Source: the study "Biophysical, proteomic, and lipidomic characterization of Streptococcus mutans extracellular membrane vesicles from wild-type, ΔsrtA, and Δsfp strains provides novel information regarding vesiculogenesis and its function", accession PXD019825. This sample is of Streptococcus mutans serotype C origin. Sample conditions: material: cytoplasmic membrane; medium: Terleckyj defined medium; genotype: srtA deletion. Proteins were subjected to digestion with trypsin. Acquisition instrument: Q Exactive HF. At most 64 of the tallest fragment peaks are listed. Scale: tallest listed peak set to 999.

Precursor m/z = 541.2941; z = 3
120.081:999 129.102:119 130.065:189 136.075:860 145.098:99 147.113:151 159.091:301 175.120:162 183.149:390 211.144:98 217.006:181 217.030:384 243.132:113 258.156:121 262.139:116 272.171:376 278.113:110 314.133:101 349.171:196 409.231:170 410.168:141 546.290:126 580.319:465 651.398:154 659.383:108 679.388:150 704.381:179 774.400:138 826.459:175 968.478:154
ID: TAYNIELIELLSDK
Match probability: 90%
Modified residues: none
Monoisotopic mass: 1620.8611 Da
What each peak is:
- y1, 147.113
- y2, 262.139
- y3, 349.171
- y6, 704.381
- y7++, 409.231
- y1-H2O, 129.102
- a2, 145.098
- imm Y, 136.075